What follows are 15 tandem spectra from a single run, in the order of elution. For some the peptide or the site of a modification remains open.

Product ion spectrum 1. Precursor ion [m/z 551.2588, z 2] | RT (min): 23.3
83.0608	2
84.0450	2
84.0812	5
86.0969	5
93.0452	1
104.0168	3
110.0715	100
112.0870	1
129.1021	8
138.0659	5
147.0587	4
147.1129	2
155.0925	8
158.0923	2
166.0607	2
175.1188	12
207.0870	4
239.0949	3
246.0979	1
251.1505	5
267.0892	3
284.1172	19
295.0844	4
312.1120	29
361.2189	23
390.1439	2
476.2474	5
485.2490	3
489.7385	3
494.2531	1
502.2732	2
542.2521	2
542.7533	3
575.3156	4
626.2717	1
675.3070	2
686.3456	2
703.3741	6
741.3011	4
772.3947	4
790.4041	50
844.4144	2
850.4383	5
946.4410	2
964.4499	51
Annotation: y1 (175.1188) | y3 (361.2189) | y4 (476.2474) | y5 (575.3156) | y6 (703.3741) | y7 (790.4041) | y8 (964.4499) | b2 (312.1120) | b5 (626.2717) | b6 (741.3011) | y1-17 (158.0923) | y6-17 (686.3456) | y7-18 (772.3947) | y8-18 (946.4410) | a2 (284.1172) | precursor-18^2 (542.2521) | int(C(+71.04)SQ) (390.1439) | imm(Q-17) (84.0450) | imm(H) (110.0715) | imm(R-17) (112.0870)
Candidate: HC(+71.04)SQVDSVR
P(correct): 90%
Mods: propionamide on C2; Chemical formula: C43H72N16O16S; Measured neutral mass: 1100.503 Da

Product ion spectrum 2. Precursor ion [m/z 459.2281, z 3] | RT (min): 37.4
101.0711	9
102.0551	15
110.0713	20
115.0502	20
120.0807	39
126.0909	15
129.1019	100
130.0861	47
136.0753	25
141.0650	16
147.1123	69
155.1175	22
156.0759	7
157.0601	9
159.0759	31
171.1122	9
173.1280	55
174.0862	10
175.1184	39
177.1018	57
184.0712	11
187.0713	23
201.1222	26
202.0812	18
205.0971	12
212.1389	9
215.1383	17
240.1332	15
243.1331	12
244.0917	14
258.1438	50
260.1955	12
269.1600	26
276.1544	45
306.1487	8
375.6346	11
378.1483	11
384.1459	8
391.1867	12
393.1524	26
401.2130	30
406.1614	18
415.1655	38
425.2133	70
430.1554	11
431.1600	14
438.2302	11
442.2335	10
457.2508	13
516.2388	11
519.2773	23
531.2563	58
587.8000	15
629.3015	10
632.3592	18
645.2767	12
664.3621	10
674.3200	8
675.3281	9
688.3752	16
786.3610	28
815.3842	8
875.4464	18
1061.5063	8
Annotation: y1 (147.1123) | y2 (276.1544) | y3 (391.1867) | y4 (519.2773) | y5 (632.3592) | y7 (875.4464) | y7^2 (438.2302) | y9 (1061.5063) | y9^2 (531.2563) | y10^2 (587.8000) | b2 (115.0502) | b3 (202.0812) | y1-18 (129.1019) | y1-17 (130.0861) | y2-18 (258.1438) | b3-18 (184.0712) | a3 (174.0862) | int(GEN(+0.98)Q) (430.1554) | imm(Q) (101.0711) | imm(E) (102.0551)
Candidate: GGSLGEN(+0.98)QIKDEK
P(correct): 80%
Not ruled out: GGSLGENQ(+0.98)IKDEK, 15%
Measured neutral mass: 1374.662 Da

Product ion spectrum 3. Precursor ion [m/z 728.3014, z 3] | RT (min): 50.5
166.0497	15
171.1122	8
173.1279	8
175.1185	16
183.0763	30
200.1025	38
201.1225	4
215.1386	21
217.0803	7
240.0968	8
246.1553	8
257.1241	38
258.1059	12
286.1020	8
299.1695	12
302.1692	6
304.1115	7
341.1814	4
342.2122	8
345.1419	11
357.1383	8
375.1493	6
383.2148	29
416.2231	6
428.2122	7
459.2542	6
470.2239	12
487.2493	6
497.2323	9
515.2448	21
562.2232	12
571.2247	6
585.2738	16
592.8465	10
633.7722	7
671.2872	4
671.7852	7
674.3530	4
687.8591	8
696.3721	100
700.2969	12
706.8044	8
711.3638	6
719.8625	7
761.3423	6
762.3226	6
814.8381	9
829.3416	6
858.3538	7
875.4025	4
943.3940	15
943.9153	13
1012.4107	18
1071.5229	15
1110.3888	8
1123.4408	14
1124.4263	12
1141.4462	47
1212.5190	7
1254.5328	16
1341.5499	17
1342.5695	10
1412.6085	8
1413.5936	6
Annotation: y1 (175.1185) | y2 (246.1553) | y3 (383.2148) | y5 (585.2738) | y6 (700.2969) | y7 (829.3416) | y8 (943.3940) | y9 (1110.3888) | b2 (200.1025) | b3 (257.1241) | y9-98 (1012.4107) | y10-98 (1141.4462) | y10-98^2 (571.2247) | y11-98 (1254.5328) | y12-98^2 (671.2872) | y13-98 (1412.6085) | y13-98^2 (706.8044) | y15-98^2 (814.8381) | y16-98^2 (858.3538) | b2-17 (183.0763) | b3-17 (240.0968) | int(GL) (171.1122) | int(LS-28) (173.1279) | int(LS) (201.1225) | int(SE) (217.0803) | int(SSE-18) (286.1020) | int(QGL) (299.1695) | int(SSE) (304.1115) | int(SSEA) (375.1493)
Candidate: AQGLSSEASIES(+79.97)NEDSDHAR
P(correct): 98%
Mods: phosphorylation on S12; Chemical formula: C82H132N27O41P; Measured neutral mass: 2181.882 Da

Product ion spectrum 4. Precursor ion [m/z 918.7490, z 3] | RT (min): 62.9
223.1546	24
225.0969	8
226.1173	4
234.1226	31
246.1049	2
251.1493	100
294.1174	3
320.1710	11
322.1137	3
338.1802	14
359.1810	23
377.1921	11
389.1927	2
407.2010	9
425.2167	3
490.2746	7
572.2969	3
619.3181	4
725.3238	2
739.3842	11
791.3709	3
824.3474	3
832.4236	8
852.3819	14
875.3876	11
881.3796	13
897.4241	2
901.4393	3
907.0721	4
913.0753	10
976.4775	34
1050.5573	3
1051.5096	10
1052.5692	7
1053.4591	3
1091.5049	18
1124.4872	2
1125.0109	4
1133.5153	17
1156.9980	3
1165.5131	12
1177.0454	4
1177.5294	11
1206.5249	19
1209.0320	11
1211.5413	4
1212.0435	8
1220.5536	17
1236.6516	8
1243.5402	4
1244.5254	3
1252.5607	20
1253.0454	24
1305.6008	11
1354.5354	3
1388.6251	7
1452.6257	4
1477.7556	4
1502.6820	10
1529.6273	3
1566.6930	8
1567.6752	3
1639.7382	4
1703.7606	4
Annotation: y2 (377.1921) | y3 (490.2746) | y4 (619.3181) | y7 (832.4236) | y9 (976.4775) | y10 (1091.5049) | y11 (1206.5249) | y12 (1305.6008) | y13 (1452.6257) | y14 (1566.6930) | y15 (1703.7606) | y15^2 (852.3819) | y21^2 (1165.5131) | y22^2 (1209.0320) | y23^2 (1252.5607) | b2 (251.1493) | b3 (338.1802) | b4 (425.2167) | b10 (1051.5096) | b13^2 (725.3238) | y2-18 (359.1810) | y8-18 (901.4393) | y14-64 (1502.6820) | y15-64 (1639.7382) | y21-64^2 (1133.5153) | y21-17^2 (1156.9980) | y23-64^2 (1220.5536) | y23-18^2 (1243.5402) | b3-18 (320.1710) | b4-18 (407.2010) | b16-17^2 (881.3796) | b22-17^2 (1124.4872) | a2 (223.1546) | precursor-17^3 (913.0753) | int(HS) (225.0969) | int(PQ) (226.1173)
Candidate: LHSSPQMAAQHNM(+15.99)VDDGSGGVEIW(+15.99)R
P(correct): 75%
Not ruled out: something else, 25%
Measured neutral mass: 2753.225 Da

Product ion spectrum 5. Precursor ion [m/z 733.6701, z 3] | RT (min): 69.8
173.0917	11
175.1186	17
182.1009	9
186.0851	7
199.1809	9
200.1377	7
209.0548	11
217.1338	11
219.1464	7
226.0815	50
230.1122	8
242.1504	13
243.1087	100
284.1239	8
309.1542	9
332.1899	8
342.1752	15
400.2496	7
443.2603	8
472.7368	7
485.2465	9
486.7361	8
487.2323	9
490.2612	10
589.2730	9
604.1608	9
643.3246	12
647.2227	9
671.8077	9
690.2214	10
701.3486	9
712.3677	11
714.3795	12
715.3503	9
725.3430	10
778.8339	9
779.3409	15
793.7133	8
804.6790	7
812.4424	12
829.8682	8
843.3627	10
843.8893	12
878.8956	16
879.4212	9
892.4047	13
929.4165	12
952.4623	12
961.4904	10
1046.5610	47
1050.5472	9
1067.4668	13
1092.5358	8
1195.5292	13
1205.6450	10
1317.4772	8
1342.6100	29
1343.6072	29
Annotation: y5 (443.2603) | y7 (701.3486) | y9 (952.4623) | y10 (1067.4668) | y11 (1195.5292) | y12 (1342.6100) | y12^2 (671.8077) | y15^2 (843.3627) | y16^2 (878.8956) | y17^2 (929.4165) | b2 (243.1087) | b3 (342.1752) | y2-18 (200.1377) | y11-18^2 (589.2730) | b2-17 (226.0815) | b12-18 (1343.6072) | int(TA) (173.0917) | int(EGP) (284.1239)
Candidate: NQVTAQ(+0.98)DVFQDNHEEGPAAK
P(correct): 80%
Not ruled out: something else, 20%
Measured neutral mass: 2197.988 Da

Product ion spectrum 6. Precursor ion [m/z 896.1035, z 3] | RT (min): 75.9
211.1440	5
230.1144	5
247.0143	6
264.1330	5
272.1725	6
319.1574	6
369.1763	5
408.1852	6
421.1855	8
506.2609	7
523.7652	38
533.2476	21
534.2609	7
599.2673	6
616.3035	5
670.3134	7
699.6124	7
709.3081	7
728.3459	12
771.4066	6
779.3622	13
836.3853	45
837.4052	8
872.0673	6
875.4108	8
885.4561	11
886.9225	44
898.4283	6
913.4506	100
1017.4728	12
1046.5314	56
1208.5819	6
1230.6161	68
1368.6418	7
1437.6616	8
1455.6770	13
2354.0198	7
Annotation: y4 (421.1855) | y5 (534.2609) | y8 (779.3622) | y9 (836.3853) | y11 (1046.5314) | y11^2 (523.7652) | y13 (1230.6161) | y19^2 (886.9225) | b6 (533.2476) | b10 (913.4506) | b15 (1368.6418) | b16 (1455.6770) | b16^2 (728.3459) | b16-18 (1437.6616) | a10 (885.4561) | int(PL) (211.1440) | int(PPSS) (369.1763)
Candidate: GGPPSHPSPVPPSSSSPSPLGGSTLC(+57.02)GGK selected as M+1
P(correct): 90%
Mods: carbamidomethylation on C26; Chemical formula: C114H181N33O40S; Measured neutral mass: 2685.289 Da (M+1 peak)

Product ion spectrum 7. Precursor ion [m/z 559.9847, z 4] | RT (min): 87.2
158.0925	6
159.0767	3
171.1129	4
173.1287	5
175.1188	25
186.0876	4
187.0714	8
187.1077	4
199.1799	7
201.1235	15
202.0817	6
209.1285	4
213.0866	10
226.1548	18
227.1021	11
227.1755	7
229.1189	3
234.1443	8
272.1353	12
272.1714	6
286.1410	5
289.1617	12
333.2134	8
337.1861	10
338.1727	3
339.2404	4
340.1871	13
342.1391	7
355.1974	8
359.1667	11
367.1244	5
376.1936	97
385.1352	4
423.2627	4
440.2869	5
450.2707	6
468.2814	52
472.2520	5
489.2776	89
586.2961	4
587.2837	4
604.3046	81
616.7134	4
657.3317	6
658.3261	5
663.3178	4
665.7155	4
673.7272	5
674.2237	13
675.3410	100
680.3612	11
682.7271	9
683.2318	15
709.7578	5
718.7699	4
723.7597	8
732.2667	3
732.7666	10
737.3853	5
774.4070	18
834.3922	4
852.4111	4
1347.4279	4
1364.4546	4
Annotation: y1 (175.1188) | y2 (289.1617) | y3 (376.1936) | y4 (489.2776) | y5 (604.3046) | y6 (675.3410) | y6^2 (338.1727) | y7 (774.4070) | b2 (226.1548) | b3 (355.1974) | b4 (468.2814) | b6 (680.3612) | b7 (737.3853) | b8 (852.4111) | b12 (1364.4546) | b12^2 (682.7271) | b13^2 (732.2667) | y1-17 (158.0925) | y2-17 (272.1353) | y3-17 (359.1667) | y4-17 (472.2520) | y5-18 (586.2961) | y5-17 (587.2837) | y6-18 (657.3317) | b2-17 (209.1285) | b3-18 (337.1861) | b4-18 (450.2707) | b8-18 (834.3922) | b12-17 (1347.4279) | b12-18^2 (673.7272) | a4 (440.2869) | int(AD-28) (159.0767) | int(VA) (171.1129) | int(IS-28) (173.1287) | int(AD) (187.0714) | int(IS) (201.1235) | int(SN) (202.0817) | int(PD) (213.0866) | int(PE) (227.1021) | int(DI) (229.1189) | int(VAD) (286.1410) | int(PEL) (340.1871) | int(PDGD) (385.1352) | b12^2 iso1 (683.2318)
Candidate: KPELPDGDNDDDVVADISNR plus an iron(III) ion in place of three protons (+52.911 Da), site not determined
P(correct): 90%
Measured neutral mass: 2235.910 Da

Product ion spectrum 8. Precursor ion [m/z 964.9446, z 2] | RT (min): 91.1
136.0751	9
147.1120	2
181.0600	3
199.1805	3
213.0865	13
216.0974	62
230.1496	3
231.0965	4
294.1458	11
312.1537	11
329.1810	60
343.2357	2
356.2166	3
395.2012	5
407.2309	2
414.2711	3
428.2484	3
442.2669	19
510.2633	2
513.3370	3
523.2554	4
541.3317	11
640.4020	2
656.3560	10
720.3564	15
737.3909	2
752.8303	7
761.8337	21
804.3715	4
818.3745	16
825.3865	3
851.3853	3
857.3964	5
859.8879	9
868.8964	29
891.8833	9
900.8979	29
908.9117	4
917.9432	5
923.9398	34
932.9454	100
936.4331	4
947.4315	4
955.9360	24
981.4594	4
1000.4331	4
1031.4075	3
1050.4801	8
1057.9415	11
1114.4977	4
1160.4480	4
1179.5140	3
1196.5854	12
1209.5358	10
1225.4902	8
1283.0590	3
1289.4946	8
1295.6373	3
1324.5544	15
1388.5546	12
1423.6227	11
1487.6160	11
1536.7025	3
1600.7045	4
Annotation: y1 (147.1120) | y2 (294.1458) | y3 (407.2309) | y6 (720.3564) | y10 (1160.4480) | y11 (1289.4946) | y12 (1388.5546) | y13 (1487.6160) | y14 (1600.7045) | y15^2 (857.3964) | b2 (216.0974) | b3 (329.1810) | b4 (442.2669) | b5 (541.3317) | b6 (640.4020) | b8 (936.4331) | b11 (1209.5358) | y2-64 (230.1496) | y3-64 (343.2357) | y6-64 (656.3560) | y11-64 (1225.4902) | y12-64 (1324.5544) | y13-64 (1423.6227) | y14-64 (1536.7025) | b3-17 (312.1537) | a4 (414.2711) | a5 (513.3370) | precursor-64^2 (932.9454) | precursor-18^2 (955.9360)
Candidate: SQLIVVEEGSEPSELM(+15.99)K with a calcium ion in place of two protons (+37.947 Da); the site is not settled
P(correct): 90%
Measured neutral mass: 1927.875 Da

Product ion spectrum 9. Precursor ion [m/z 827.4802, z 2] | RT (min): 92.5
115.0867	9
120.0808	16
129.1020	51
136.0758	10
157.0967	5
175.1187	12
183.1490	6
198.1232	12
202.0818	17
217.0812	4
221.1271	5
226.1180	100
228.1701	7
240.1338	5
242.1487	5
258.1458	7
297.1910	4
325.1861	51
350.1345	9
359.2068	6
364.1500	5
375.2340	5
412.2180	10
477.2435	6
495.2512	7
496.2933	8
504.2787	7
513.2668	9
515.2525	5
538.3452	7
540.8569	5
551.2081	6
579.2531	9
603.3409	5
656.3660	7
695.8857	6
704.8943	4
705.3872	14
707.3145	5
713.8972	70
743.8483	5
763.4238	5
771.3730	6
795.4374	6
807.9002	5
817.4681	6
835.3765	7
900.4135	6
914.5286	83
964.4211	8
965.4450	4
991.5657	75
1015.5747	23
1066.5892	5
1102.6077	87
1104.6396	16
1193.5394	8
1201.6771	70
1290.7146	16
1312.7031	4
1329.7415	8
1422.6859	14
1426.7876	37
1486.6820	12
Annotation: y1 (175.1187) | y4 (504.2787) | y5 (603.3409) | y7 (817.4681) | y8 (914.5286) | y9 (1015.5747) | y10 (1102.6077) | y11 (1201.6771) | y12 (1329.7415) | y13 (1426.7876) | y13^2 (713.8972) | y14^2 (763.4238) | b2 (228.1701) | y12-17 (1312.7031) | y12-18^2 (656.3660) | y13-18^2 (704.8943) | y13-17^2 (705.3872) | int(PQ-28) (198.1232) | int(PQ) (226.1180) | int(VPQ) (325.1861) | int(PQVS) (412.2180) | int(PQVST) (513.2668)
Candidate: KVPQVSTPTLVE(+14.02)VSR
P(correct): 50%
Not ruled out: something else, 50%
Measured neutral mass: 1652.946 Da

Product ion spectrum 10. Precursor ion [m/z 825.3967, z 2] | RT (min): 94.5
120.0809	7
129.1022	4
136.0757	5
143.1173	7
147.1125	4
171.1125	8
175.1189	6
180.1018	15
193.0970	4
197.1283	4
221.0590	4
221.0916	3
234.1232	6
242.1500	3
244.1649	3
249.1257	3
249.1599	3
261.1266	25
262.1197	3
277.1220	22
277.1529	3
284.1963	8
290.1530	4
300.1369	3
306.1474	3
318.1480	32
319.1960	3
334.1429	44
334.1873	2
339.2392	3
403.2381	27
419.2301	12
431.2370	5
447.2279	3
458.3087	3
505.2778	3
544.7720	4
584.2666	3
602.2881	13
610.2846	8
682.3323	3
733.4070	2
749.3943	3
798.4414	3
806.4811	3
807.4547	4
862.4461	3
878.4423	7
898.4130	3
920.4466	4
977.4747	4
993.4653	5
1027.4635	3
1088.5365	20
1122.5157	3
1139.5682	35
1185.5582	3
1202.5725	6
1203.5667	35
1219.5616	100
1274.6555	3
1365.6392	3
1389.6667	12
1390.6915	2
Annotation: y1 (175.1189) | y4 (458.3087) | y6 (749.3943) | y7 (878.4423) | y8 (993.4653) | y9 (1122.5157) | y10 (1219.5616) | y10^2 (610.2846) | y12 (1389.6667) | b2 (261.1266) | b3 (318.1480) | b4 (431.2370) | b2-64 (197.1283) | b3-18 (300.1369) | a3 (290.1530) | a4 (403.2381) | int(GLL) (284.1963) | int(M(+31.99)GL) (334.1429) | int(M(+31.99)GLL) (447.2279)
Candidate: IM(+15.99)GIPEDEQM(+31.99)GLLR
P(correct): 90%
Mods: oxidation on M2 and dioxidation on M10; Chemical formula: C68H116N18O25S2; Measured neutral mass: 1648.779 Da

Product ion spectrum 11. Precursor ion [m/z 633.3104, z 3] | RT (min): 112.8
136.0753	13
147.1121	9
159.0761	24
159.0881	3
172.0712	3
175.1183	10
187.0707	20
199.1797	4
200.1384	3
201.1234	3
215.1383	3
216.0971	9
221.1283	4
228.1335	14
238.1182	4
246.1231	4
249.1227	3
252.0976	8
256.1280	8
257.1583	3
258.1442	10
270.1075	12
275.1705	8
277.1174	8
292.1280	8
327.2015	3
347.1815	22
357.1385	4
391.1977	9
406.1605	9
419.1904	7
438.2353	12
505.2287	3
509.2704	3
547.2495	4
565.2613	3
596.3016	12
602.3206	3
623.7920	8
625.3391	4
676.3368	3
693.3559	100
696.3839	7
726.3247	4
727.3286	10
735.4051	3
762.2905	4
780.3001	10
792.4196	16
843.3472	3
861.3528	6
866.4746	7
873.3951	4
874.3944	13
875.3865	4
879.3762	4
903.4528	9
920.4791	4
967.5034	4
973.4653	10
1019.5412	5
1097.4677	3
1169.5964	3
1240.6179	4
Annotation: y1 (147.1121) | y2 (275.1705) | y3 (438.2353) | y4 (509.2704) | y5 (596.3016) | y6 (693.3559) | y6^2 (347.1815) | y7 (792.4196) | y8 (920.4791) | y9 (1019.5412) | b2 (187.0707) | b7 (780.3001) | b8 (879.3762) | y2-18 (257.1583) | y2-17 (258.1442) | y6-17 (676.3368) | y8-17 (903.4528) | b4-18 (357.1385) | b7-18 (762.2905) | b8-18 (861.3528) | a2 (159.0761) | int(VQ-28) (200.1384) | int(TF-28) (221.1283) | int(VQ) (228.1335) | int(PSA-18) (238.1182) | int(TF) (249.1227) | int(PSA) (256.1280) | int(FE) (277.1174) | int(YQ) (292.1280) | int(VVQ) (327.2015) | int(FEE) (406.1605) | int(PSAY) (419.1904) | int(FEEV) (505.2287) | int(PSAYQ) (547.2495) | imm(Y) (136.0753)
Candidate: N(+0.98)ASTFEEVVQVPSAYQK
P(correct): 98%
Mods: deamidation on N1; Chemical formula: C84H128N20O30; Measured neutral mass: 1896.909 Da

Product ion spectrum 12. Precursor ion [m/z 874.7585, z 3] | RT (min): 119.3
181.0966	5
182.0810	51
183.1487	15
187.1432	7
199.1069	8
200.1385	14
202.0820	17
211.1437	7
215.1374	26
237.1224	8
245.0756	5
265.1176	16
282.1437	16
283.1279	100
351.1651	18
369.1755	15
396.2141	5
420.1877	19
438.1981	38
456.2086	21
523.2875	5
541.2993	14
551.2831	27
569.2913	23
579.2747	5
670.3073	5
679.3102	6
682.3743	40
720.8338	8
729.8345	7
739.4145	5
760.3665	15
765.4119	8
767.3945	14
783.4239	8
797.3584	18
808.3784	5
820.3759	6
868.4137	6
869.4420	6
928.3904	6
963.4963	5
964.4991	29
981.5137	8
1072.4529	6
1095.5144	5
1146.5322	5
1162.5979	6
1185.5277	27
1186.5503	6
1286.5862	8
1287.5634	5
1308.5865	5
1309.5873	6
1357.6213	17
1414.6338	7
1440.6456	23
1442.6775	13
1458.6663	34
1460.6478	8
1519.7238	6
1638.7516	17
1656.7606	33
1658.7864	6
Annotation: y1 (182.0810) | y2 (283.1279) | y3 (396.2141) | y9 (964.4991) | y11 (1162.5979) | b2 (202.0820) | b8 (797.3584) | b9 (928.3904) | b11 (1072.4529) | b12 (1185.5277) | b13 (1286.5862) | b14 (1357.6213) | b14^2 (679.3102) | b15 (1458.6663) | b15^2 (729.8345) | b17 (1656.7606) | y2-18 (265.1176) | b14-18^2 (670.3073) | b15-18 (1440.6456) | b15-18^2 (720.8338) | b17-18 (1638.7516) | b17-17^2 (820.3759) | precursor-17^3 (868.4137) | int(TP-18) (181.0966) | int(LT-28) (187.1432) | int(TP) (199.1069) | int(LT) (215.1374) | int(PPS) (282.1437) | int(PPSS) (369.1755) | int(PPSSS) (456.2086) | int(PPSSSI) (569.2913)
Candidate: SNSSGNLHMSGLTATPTPPSSSIITY selected as M+2
P(correct): 90%
Mods: none; Chemical formula: C111H178N30O41S; Measured neutral mass: 2621.254 Da (M+2 peak)

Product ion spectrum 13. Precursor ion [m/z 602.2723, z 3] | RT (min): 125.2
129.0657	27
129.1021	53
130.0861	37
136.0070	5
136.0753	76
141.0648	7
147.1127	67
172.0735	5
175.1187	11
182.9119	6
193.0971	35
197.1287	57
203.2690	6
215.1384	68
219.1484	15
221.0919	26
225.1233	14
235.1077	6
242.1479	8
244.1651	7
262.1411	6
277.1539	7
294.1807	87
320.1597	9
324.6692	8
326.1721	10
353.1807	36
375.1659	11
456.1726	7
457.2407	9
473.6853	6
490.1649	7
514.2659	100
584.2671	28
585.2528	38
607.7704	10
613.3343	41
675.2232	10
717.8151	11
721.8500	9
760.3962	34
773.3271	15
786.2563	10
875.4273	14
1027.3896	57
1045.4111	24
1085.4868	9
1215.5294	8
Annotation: y1 (147.1127) | y2 (294.1807) | y3 (457.2407) | y4 (514.2659) | y5 (613.3343) | y6 (760.3962) | y7 (875.4273) | y10^2 (607.7704) | y12^2 (717.8151) | b9 (1045.4111) | y1-18 (129.1021) | y1-17 (130.0861) | y2-17 (277.1539) | y13-17^2 (773.3271) | b2-18 (225.1233) | b3-18 (353.1807) | b9-18 (1027.3896) | a2 (215.1384) | int(GY-28) (193.0971) | int(GY) (221.0919) | int(LQ) (242.1479) | int(VGY) (320.1597) | imm(Y) (136.0753)
Candidate: ELQGYESTDFVGYFK with a sodium ion in place of a proton (+21.982 Da); the site is not settled
P(correct): 90%
Measured neutral mass: 1803.795 Da

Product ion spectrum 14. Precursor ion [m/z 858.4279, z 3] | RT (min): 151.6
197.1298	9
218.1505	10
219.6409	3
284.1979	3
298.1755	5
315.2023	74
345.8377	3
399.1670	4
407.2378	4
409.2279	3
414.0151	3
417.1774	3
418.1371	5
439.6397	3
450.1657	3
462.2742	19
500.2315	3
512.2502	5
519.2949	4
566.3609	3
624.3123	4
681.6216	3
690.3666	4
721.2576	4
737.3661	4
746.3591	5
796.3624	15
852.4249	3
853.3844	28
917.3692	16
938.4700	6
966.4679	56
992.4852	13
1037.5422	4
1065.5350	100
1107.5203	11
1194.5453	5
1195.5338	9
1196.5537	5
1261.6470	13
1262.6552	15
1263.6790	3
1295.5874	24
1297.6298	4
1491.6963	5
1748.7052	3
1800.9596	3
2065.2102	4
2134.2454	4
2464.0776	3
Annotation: none
Candidate: unidentified
Measured neutral mass: 2572.262 Da

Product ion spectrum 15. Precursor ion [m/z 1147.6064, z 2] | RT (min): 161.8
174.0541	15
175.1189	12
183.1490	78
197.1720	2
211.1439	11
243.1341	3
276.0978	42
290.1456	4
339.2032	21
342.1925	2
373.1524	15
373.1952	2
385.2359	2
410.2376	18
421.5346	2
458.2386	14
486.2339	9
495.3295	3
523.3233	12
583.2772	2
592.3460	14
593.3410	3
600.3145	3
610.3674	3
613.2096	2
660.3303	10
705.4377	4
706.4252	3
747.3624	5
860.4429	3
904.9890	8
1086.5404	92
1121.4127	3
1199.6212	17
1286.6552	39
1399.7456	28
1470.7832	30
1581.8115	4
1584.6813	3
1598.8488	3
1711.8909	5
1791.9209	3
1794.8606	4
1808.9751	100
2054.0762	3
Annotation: y1 (175.1189) | y2 (290.1456) | y6 (660.3303) | y7 (747.3624) | y8 (860.4429) | y10 (1086.5404) | y11 (1199.6212) | y11^2 (600.3145) | y12 (1286.6552) | y13 (1399.7456) | y14 (1470.7832) | y15 (1598.8488) | y17 (1808.9751) | y17^2 (904.9890) | b2 (276.0978) | b3 (373.1524) | b4 (486.2339) | y15-17 (1581.8115) | a4 (458.2386) | int(PI-28) (183.1490) | int(PI) (211.1439) | int(EL) (243.1341) | int(PLQ) (339.2032) | int(PLQA) (410.2376) | int(PLQAL) (523.3233)
Candidate: GW(+31.99)PIPLQALSLPELSGALEDR
P(correct): 90%
Mods: dioxidation on W2; Chemical formula: C103H164N26O33; Measured neutral mass: 2293.198 Da

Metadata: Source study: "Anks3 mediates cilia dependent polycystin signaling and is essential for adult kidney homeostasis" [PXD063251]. The sample was prepared from Mus musculus. Recorded for this sample: strain: Pkd1 flox/flox; Pax8rtTA; TetOCre; material: primary kidney cell culture; extract: anti-Anks3 immunoprecipitate, 75 kDa gel band. Enzyme: trypsin. The mass spectrometer was Q Exactive Plus.